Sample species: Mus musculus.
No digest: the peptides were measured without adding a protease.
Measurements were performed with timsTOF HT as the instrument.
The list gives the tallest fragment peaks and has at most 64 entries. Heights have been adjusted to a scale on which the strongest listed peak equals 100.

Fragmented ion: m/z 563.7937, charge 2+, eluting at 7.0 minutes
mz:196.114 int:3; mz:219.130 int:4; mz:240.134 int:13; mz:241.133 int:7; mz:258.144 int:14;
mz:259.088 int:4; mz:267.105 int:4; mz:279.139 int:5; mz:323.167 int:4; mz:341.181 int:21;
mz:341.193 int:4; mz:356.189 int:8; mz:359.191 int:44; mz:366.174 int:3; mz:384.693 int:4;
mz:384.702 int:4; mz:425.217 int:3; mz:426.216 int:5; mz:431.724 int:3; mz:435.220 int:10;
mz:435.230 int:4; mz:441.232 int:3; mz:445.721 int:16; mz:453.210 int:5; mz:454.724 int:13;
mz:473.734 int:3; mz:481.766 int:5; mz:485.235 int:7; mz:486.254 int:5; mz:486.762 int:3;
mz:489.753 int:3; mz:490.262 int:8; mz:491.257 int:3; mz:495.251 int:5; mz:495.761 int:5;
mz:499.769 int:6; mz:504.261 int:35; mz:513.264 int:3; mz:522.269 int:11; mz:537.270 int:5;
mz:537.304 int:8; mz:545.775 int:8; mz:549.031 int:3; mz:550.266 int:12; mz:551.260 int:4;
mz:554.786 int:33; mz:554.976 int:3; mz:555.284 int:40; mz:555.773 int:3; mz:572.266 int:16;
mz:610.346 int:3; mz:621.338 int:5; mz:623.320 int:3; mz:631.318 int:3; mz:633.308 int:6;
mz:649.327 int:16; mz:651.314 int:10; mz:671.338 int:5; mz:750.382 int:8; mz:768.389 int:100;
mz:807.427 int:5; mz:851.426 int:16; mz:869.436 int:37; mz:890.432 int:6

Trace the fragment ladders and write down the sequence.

The precursor ion (m/z 563.7937, charge 2+) has a neutral mass of 1125.573 Da.

Reading the y ions from the C-terminus, with water plus a proton (19.018) as the start:
y2 219.130: +200.112 = tentatively L/I + S, or T + V, order unknown
y3 356.189: +137.059 = H
y4 485.235: +129.046 = E
y5 572.266: +87.031 = S
y6 671.338: +99.072 = V
y7 768.389: +97.051 = P
y8 869.436: +101.047 = T
Step from the last y ion to MH+: 257.14 = tentatively E + K, or R + T, order unknown

b-ion ladder, read starting at the N-terminus, from a single proton (1.007):
b2 258.144: +257.137 = tentatively E + K, or R + T, order unknown
b3 359.191: +101.047 = T

Putting the steps together: {257.137}TPVSEH{200.112}. This is not a full sequence.

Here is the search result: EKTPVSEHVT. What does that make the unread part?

257.137 = EK (calculated 257.138)
200.112 = VT (calculated 200.116)
Peptide mass: 1125.567 Da (calculated).

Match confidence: firm
Assignments: y2 at 219.130, b2-H2O at 240.134, b2 at 258.144, b3-H2O at 341.181, y3 at 356.189, b3 at 359.191, int(EHV) at 366.174, y7^2+ at 384.702, y8-H2O^2+ at 426.216, y8^2+ at 435.220, b8-H2O^2+ at 445.721, int(VSEH) at 453.210, b8^2+ at 454.724, y4 at 485.235, y9-H2O^2+ at 490.262, b9-H2O^2+ at 495.251, b9^2+ at 504.261, b5-H2O at 537.304, precursor-H2O^2+ at 554.786, precursor-NH3^2+ at 555.284, y5 at 572.266, int(PVSEHV) at 649.327, y6 at 671.338, y7-H2O at 750.382, y7 at 768.389, y8-H2O at 851.426, y8 at 869.436, b8-H2O at 890.432